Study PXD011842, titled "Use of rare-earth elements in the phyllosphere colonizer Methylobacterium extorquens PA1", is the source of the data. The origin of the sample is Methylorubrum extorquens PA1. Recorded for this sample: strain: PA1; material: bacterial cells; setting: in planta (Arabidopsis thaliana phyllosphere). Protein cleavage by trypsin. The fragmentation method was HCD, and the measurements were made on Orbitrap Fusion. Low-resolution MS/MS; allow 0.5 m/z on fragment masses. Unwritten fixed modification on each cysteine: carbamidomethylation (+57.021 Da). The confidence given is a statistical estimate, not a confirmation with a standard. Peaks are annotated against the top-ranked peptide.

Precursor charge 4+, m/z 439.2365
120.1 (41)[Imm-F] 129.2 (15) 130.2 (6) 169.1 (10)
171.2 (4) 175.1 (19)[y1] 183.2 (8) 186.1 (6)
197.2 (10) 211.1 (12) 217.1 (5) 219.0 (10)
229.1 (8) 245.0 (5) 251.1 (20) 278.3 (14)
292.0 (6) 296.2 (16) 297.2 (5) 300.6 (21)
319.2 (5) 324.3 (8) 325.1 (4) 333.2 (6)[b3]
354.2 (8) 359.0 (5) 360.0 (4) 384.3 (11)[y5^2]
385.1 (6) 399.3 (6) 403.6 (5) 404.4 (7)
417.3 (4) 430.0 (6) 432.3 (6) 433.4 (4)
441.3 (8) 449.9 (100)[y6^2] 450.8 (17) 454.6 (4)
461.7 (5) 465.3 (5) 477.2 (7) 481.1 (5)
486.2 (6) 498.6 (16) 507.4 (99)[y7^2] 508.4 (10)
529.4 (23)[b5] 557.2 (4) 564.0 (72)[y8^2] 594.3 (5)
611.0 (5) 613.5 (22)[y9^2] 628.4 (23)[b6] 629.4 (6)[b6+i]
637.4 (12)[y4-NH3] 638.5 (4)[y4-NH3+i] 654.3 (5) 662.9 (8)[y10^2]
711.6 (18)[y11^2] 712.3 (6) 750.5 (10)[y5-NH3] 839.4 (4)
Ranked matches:
1. FGKPVVIDMLCYRR	99%
Elemental formula: C79H128N22O19S2
Error: +0.1 ppm
Bonds covered: 8 of 13
Observed mass: 1752.917 Da
Stretches of unproven order: F1-K3, L10-R13